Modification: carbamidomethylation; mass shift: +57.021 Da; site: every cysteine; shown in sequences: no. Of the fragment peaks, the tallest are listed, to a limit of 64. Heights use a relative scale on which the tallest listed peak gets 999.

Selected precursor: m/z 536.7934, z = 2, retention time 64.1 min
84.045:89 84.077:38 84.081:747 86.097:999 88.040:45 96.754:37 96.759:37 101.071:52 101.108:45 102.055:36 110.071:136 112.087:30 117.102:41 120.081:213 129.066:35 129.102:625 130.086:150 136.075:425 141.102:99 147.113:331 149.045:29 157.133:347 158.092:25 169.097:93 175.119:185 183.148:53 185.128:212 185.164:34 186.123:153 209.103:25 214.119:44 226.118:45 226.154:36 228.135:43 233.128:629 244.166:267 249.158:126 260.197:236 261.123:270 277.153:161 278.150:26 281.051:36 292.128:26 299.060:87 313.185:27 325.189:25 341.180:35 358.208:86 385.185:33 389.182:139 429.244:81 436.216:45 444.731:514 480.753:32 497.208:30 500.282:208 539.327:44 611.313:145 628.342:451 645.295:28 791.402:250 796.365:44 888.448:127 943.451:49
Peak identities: 147.11 = y1 +K, 244.17 = y2 +P, 358.21 = y3 +N, 429.24 = y4 +A, 500.28 = y5 +A, 628.34 = y6 +Q, 791.40 = y7 +Y, 888.45 = y8 +P, 444.73 = y8++, 185.13 = b2 +IA, 129.10 = y1-H2O, 130.09 = y1-NH3, 226.15 = y2-H2O, 341.18 = y3-NH3, 611.31 = y6-NH3, 436.22 = y8-NH3++, 157.13 = a2, 141.10 = int AP-CO, 169.10 = int AP, 233.13 = int PY-CO, 261.12 = int PY, 292.13 = int YQ, 385.19 = int QAAN, 389.18 = int PYQ, 645.30 = int PYQAAN, 84.05 = Imm-Q-NH3, 84.08 = Imm-K-NH3, 86.10 = Imm-L/I, 101.07 = Imm-Q, 101.11 = Imm-K, 136.08 = Imm-Y
Leading candidate: IAPYQAANPK
Estimated confidence: confident, 99%
Precursor mass error: +0.9 ppm
Share of listed intensity explained: 77%
Cleavages seen: 8 of 9
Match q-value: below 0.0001
Residues whose order the peaks leave open: I1-A2

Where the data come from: The origin of the sample is Trichoplax sp. H2. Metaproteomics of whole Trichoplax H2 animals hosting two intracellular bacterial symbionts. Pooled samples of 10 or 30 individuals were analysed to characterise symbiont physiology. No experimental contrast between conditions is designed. Recorded for this sample: material: whole animals. Protease used: trypsin. Acquisition: HCD on Q Exactive.